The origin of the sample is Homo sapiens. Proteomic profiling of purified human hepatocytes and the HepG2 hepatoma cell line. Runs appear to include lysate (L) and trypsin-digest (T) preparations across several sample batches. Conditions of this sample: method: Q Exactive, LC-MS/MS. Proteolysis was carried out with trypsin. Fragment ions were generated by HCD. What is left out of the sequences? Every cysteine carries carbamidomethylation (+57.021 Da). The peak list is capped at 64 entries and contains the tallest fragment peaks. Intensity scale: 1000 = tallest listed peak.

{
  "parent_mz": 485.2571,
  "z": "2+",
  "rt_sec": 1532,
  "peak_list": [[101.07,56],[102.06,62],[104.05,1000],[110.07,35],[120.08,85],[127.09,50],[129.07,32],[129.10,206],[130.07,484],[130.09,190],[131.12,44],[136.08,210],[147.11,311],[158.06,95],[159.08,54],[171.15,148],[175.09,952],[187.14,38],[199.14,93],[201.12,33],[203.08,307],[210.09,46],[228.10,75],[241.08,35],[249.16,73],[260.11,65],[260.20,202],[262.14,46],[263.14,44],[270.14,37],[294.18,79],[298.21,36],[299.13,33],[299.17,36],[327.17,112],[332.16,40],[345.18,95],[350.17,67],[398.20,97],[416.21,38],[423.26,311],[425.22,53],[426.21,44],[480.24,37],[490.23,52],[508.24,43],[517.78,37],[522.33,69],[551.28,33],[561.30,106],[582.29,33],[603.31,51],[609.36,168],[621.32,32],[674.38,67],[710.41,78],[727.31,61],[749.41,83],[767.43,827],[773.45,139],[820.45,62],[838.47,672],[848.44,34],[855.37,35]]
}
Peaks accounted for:
147.11	y1 +K
260.20	y2 +L
423.26	y3 +Y
522.33	y4 +V
609.36	y5 +S
710.41	y6 +T
767.43	y7 +G
838.47	y8 +A
203.08	b2 +MA
260.11	b3 +G
129.10	y1-H2O
130.09	y1-NH3
749.41	y7-H2O
820.45	y8-H2O
175.09	a2
101.07	int(AG-CO)
129.07	int(AG)
159.08	int(GT)
263.14	int(VY)
332.16	int(SVY-H2O)
345.18	int(GTSV)
350.17	int(SVY)
104.05	imm M
136.08	imm Y
Peptide call: MAGTSVYLK, confident
Molecular formula: C43H72N10O13S
Monoisotopic mass: 968.5001 Da
Mass error: -0.5 ppm
Protein's organism: Homo sapiens
Order not fixed by the main ion series: none